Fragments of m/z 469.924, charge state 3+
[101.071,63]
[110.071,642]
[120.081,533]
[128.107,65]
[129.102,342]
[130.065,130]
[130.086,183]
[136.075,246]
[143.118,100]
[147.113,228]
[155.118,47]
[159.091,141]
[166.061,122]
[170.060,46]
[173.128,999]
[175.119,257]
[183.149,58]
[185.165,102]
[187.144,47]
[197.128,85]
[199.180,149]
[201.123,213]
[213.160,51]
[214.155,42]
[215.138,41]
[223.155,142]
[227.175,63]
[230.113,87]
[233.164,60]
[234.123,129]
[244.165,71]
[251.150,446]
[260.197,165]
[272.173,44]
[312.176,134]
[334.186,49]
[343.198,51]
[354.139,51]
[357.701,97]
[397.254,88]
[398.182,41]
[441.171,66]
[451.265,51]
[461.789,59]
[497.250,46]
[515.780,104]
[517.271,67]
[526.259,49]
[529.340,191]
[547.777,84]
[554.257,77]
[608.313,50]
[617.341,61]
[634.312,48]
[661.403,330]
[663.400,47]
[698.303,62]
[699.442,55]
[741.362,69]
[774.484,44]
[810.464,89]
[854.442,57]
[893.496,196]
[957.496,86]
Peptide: SLLHM[Oxidation]WNLHLK 0.99
Bond coverage: 7 of 10
Source protein: DmX-like protein 1 (DMXL1, Q9Y485)
Location: 880-890
Species: Homo sapiens
Order not fixed by the main ion series: S1-L2, W6-L8
Ion assignments:
147.113 → y1
260.197 → y2
397.254 → y3
810.464 → y6
957.496 → y7
547.777 → y8²⁺
201.123 → b2
451.265 → b4
129.102 → y1-H2O
130.086 → y1-NH3
893.496 → y7-CH4SO
515.780 → y8-CH4SO²⁺
497.250 → b8-H2O²⁺
173.128 → a2
398.182 → internal-LHM[Oxidation]
110.071 → Imm-H
159.091 → Imm-W

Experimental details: The sample derives from Homo sapiens. Experimental condition: strain: VCaP; material: prostate cancer cell line. Digestion enzyme: trypsin. The fragmentation method was HCD, and the measurements were made on Q Exactive Plus.